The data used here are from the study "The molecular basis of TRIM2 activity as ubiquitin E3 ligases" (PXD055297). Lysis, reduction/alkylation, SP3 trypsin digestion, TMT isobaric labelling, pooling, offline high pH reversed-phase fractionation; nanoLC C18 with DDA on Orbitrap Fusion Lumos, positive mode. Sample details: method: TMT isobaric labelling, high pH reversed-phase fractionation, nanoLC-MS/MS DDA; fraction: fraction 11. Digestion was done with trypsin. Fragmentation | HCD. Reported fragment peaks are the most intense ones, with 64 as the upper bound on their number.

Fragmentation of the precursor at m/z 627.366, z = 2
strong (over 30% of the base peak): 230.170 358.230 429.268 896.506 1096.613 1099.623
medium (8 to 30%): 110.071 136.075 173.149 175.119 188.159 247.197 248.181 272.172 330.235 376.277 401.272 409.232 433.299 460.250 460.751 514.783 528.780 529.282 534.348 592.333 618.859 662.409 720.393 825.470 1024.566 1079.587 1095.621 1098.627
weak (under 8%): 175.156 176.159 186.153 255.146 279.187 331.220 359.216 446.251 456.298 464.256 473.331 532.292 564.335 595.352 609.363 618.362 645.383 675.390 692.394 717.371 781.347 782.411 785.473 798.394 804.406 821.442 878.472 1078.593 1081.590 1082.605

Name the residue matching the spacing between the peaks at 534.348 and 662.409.
The difference is 128.061, which corresponds to glutamine (Q), residue mass 128.059.

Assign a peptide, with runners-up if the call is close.
[TMT6plex]-QAYQTGK[TMT6plex]
How sure: 99%
Also possible: nothing close

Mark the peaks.
136.075 immonium Y, 230.170 tag ion, 330.235 a(1), 358.230 b(1), 376.277 y(1), 401.272 a(2), 429.268 b(2), 433.299 y(2), 534.348 y(3), 564.335 a(3), 592.333 b(3), 618.362 precursor-H2O^2+, 618.859 precursor-NH3^2+, 645.383 y(4)-NH3, 662.409 y(4), 692.394 a(4), 720.393 b(4), 804.406 b(5)-NH3, 821.442 b(5), 825.470 y(5), 896.506 y(6)

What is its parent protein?
Putative endoplasmin-like protein (HSP90B2P, Q58FF3, Homo sapiens), residues 304 to 310 (shared; other genes: 2).

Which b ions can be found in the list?
b1, b2, b3, b4 and b5.